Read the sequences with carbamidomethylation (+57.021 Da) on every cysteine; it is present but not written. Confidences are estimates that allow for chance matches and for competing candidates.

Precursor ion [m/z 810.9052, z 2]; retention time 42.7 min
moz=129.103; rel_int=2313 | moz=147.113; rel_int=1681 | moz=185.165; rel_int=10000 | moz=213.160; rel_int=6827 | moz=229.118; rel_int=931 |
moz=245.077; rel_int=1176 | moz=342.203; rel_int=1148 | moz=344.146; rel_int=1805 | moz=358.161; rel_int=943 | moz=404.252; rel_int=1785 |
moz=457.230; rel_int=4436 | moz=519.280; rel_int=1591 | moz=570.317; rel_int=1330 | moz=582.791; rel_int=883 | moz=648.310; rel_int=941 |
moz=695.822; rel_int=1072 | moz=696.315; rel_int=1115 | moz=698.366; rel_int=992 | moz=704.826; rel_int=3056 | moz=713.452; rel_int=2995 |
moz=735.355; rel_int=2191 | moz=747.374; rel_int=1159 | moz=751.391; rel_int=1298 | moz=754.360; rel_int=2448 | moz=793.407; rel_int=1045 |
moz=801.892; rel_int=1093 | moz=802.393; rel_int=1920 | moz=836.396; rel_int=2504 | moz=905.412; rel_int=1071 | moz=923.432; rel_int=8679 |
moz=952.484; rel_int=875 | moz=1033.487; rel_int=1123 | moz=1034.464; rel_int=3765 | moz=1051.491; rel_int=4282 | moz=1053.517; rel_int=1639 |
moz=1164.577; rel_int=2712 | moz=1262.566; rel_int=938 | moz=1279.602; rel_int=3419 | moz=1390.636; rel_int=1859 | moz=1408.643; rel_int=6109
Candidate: IVEDLQSTSEDKEK
P(correct): 0.99
Modified residues: none | Elemental formula: C67H113N17O29 | Calculated monoisotopic mass: 1619.7890 Da | Precursor error: +4.2 ppm | Backbone bonds with an ion: 11 of 13 | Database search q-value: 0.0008 | Taxon: Homo sapiens | Precursor neutral mass: 1619.796 Da | Order not fixed by the main ion series: S9-E10, K12-E13
Matched peaks:
147.113 y1
404.252 y3
519.280 y4
735.355 y6
836.396 y7
923.432 y8
1051.491 y9
1164.577 y10
582.791 y10 2+
1279.602 y11
1408.643 y12
704.826 y12 2+
754.360 y13 2+
213.160 b2
342.203 b3
457.230 b4
570.317 b5
698.366 b6
129.103 y1-H2O
905.412 y8-H2O
1033.487 y9-H2O
1034.464 y9-NH3
1262.566 y11-NH3
1390.636 y12-H2O
695.822 y12-H2O 2+
696.315 y12-NH3 2+
185.165 a2
801.892 p-H2O 2+
802.393 p-NH3 2+
229.118 internal VE
245.077 internal ED
344.146 internal VED
358.161 internal EDL

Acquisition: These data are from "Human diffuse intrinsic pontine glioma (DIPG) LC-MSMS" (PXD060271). The sample comes from Homo sapiens. The sample: material: cells; extract: anti-Flag immunoprecipitation. Proteins were cut into peptides with trypsin. Acquired on Q Exactive HF with HCD.